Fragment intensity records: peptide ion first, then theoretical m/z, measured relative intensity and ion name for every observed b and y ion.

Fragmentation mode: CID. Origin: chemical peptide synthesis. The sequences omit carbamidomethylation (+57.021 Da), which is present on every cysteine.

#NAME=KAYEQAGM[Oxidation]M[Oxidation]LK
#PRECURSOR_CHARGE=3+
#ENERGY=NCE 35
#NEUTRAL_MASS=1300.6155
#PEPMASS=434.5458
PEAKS
m_z:130.602 ab:1.0 ion:y2++
m_z:147.113 ab:4.0 ion:y1
m_z:200.139 ab:3.0 ion:b2
m_z:246.626 ab:1.0 ion:b4++
m_z:260.197 ab:2.0 ion:y2
m_z:277.637 ab:3.0 ion:y4++
m_z:306.148 ab:31.0 ion:y5++
m_z:310.656 ab:54.0 ion:b5++
m_z:341.667 ab:19.0 ion:y6++
m_z:346.174 ab:39.0 ion:b6++
m_z:363.203 ab:10.0 ion:b3
m_z:374.685 ab:13.0 ion:b7++
m_z:405.696 ab:8.0 ion:y7++
m_z:407.232 ab:13.0 ion:y3
m_z:448.203 ab:3.0 ion:b8++
m_z:470.217 ab:2.0 ion:y8++
m_z:492.245 ab:18.0 ion:b4
m_z:521.720 ab:4.0 ion:b9++
m_z:551.749 ab:3.0 ion:y9++
m_z:554.268 ab:18.0 ion:y4
m_z:578.262 ab:14.0 ion:b10++
m_z:587.268 ab:4.0 ion:y10++
m_z:611.289 ab:100.0 ion:y5
m_z:620.304 ab:44.0 ion:b5
m_z:682.326 ab:37.0 ion:y6
m_z:691.341 ab:7.0 ion:b6

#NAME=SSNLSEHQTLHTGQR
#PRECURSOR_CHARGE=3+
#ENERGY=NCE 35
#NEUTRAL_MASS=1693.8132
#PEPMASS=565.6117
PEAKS
m_z:289.114 ab:10.0 ion:b3
m_z:299.656 ab:5.0 ion:y5++
m_z:360.199 ab:5.0 ion:y3
m_z:402.198 ab:10.0 ion:b4
m_z:406.722 ab:5.0 ion:y7++
m_z:461.247 ab:25.0 ion:y4
m_z:470.752 ab:10.0 ion:y8++
m_z:539.281 ab:40.0 ion:y9++
m_z:598.306 ab:20.0 ion:y5
m_z:603.802 ab:20.0 ion:y10++
m_z:618.273 ab:15.0 ion:b6
m_z:647.318 ab:100.0 ion:y11++
m_z:703.860 ab:40.0 ion:y12++
m_z:711.390 ab:5.0 ion:y6
m_z:760.882 ab:50.0 ion:y13++

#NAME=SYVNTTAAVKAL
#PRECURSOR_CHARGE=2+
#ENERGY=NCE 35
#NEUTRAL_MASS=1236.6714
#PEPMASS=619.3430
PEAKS
m_z:203.139 ab:10.0 ion:y2
m_z:251.103 ab:16.0 ion:b2
m_z:286.692 ab:3.0 ion:y6++
m_z:331.234 ab:100.0 ion:y3
m_z:350.171 ab:12.0 ion:b3
m_z:387.740 ab:2.0 ion:y8++
m_z:430.302 ab:16.0 ion:y4
m_z:464.214 ab:6.0 ion:b4
m_z:494.295 ab:23.0 ion:y10++
m_z:501.340 ab:21.0 ion:y5
m_z:518.277 ab:13.0 ion:b10++
m_z:553.796 ab:63.0 ion:b11++
m_z:565.262 ab:18.0 ion:b5
m_z:572.377 ab:26.0 ion:y6
m_z:575.827 ab:4.0 ion:y11++
m_z:666.309 ab:7.0 ion:b6
m_z:673.424 ab:22.0 ion:y7
m_z:737.346 ab:10.0 ion:b7
m_z:774.472 ab:14.0 ion:y8
m_z:808.384 ab:12.0 ion:b8
m_z:888.515 ab:38.0 ion:y9
m_z:907.452 ab:86.0 ion:b9
m_z:987.583 ab:30.0 ion:y10
m_z:1035.547 ab:20.0 ion:b10
m_z:1106.584 ab:12.0 ion:b11

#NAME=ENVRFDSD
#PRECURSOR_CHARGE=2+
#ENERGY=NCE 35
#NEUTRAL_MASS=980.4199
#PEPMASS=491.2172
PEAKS
m_z:221.077 ab:48.0 ion:y2
m_z:244.093 ab:7.8 ion:b2
m_z:250.135 ab:1.3 ion:b4++
m_z:320.140 ab:3.9 ion:y5++
m_z:323.669 ab:1.3 ion:b5++
m_z:336.104 ab:10.4 ion:y3
m_z:343.161 ab:5.2 ion:b3
m_z:369.674 ab:6.5 ion:y6++
m_z:381.182 ab:6.5 ion:b6++
m_z:424.698 ab:37.7 ion:b7++
m_z:426.696 ab:18.2 ion:y7++
m_z:483.172 ab:100.0 ion:y4
m_z:499.262 ab:9.1 ion:b4
m_z:639.273 ab:32.5 ion:y5
m_z:646.331 ab:7.8 ion:b5
m_z:738.342 ab:11.7 ion:y6
m_z:761.358 ab:18.2 ion:b6
m_z:848.390 ab:9.1 ion:b7
m_z:852.385 ab:3.9 ion:y7

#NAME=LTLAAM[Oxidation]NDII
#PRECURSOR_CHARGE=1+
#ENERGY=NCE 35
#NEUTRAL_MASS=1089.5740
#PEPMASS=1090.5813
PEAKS
m_z:617.333 ab:8.5 ion:b6
m_z:621.291 ab:2.8 ion:y5
m_z:692.328 ab:8.5 ion:y6
m_z:731.376 ab:4.2 ion:b7
m_z:763.365 ab:8.5 ion:y7
m_z:846.403 ab:57.8 ion:b8
m_z:876.450 ab:18.3 ion:y8
m_z:959.487 ab:100.0 ion:b9
m_z:977.497 ab:5.6 ion:y9

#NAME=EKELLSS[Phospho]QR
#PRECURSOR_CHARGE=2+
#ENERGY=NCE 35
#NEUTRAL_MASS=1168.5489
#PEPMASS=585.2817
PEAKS
m_z:175.119 ab:12.0 ion:y1
m_z:250.639 ab:3.0 ion:b4++
m_z:258.145 ab:21.0 ion:b2
m_z:303.178 ab:61.0 ion:y2
m_z:335.650 ab:2.0 ion:y5++
m_z:350.697 ab:5.0 ion:b6++
m_z:387.187 ab:26.0 ion:b3
m_z:392.192 ab:4.0 ion:y6++
m_z:434.197 ab:14.0 ion:b7++
m_z:456.713 ab:10.0 ion:y7++
m_z:470.176 ab:65.0 ion:y3
m_z:498.226 ab:17.0 ion:b8++
m_z:500.271 ab:35.0 ion:b4
m_z:520.760 ab:71.0 ion:y8++
m_z:557.208 ab:100.0 ion:y4
m_z:613.356 ab:36.0 ion:b5
m_z:670.292 ab:72.0 ion:y5
m_z:700.388 ab:17.0 ion:b6
m_z:783.376 ab:38.0 ion:y6
m_z:867.386 ab:2.0 ion:b7
m_z:912.419 ab:34.0 ion:y7
m_z:995.445 ab:9.0 ion:b8

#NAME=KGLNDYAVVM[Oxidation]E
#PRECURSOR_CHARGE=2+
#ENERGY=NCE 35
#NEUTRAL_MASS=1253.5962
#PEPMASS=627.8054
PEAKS
m_z:295.096 ab:45.0 ion:y2
m_z:346.174 ab:3.0 ion:b6++
m_z:394.164 ab:43.0 ion:y3
m_z:480.761 ab:12.0 ion:b9++
m_z:493.233 ab:10.0 ion:y4
m_z:528.278 ab:4.0 ion:b5
m_z:554.279 ab:100.0 ion:b10++
m_z:564.270 ab:7.0 ion:y5
m_z:691.341 ab:6.0 ion:b6
m_z:727.333 ab:3.0 ion:y6
m_z:762.378 ab:15.0 ion:b7
m_z:842.360 ab:1.0 ion:y7
m_z:861.446 ab:71.0 ion:b8
m_z:960.515 ab:91.0 ion:b9
m_z:1107.550 ab:14.0 ion:b10
m_z:1126.509 ab:2.0 ion:y10

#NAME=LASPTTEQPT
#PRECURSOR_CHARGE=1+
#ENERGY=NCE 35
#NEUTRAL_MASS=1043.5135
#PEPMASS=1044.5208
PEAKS
m_z:571.309 ab:4.0 ion:b6
m_z:575.267 ab:3.0 ion:y5
m_z:700.351 ab:12.0 ion:b7
m_z:773.368 ab:28.0 ion:y7
m_z:828.410 ab:100.0 ion:b8
m_z:860.400 ab:22.0 ion:y8
m_z:925.463 ab:23.0 ion:b9